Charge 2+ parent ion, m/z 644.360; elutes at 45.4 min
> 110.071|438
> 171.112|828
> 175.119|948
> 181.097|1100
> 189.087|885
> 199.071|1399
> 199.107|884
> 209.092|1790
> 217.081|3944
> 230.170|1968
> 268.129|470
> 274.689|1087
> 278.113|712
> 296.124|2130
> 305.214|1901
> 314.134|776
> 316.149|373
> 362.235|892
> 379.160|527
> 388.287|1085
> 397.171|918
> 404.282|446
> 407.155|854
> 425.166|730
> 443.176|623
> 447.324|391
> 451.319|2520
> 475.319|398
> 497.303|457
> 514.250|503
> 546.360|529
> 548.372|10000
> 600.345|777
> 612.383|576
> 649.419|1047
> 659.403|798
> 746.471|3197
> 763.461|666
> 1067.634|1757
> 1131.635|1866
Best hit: EPSEVPTPK[TMTpro]
Posterior probability: 0.99
Could also be: nothing close
Calculated mass: 1286.7043 Da
Share of listed intensity explained: 61%
Bond coverage: 6 of 8
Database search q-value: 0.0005
Order not shown by the fragments: E1-S3
Interpreted peaks: 189.087 = int. SE-28; 199.071 = int. SE-18; 199.107 = a2; 209.092 = b2-18; 217.081 = int. SE; 296.124 = b3-18; 305.214 = intact tag; 314.134 = b3; 316.149 = int. SEV; 425.166 = b4-18; 443.176 = b4; 451.319 = y1; 548.372 = y2; 649.419 = y3; 746.471 = y4

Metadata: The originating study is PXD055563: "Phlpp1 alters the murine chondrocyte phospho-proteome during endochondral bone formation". The sample material stems from Mus musculus. Experimental condition: material: chondrocytes; extract: total protein (unenriched); fraction: 11. The protein sample was treated with trypsin for digestion. These spectra were measured on Orbitrap Fusion Lumos.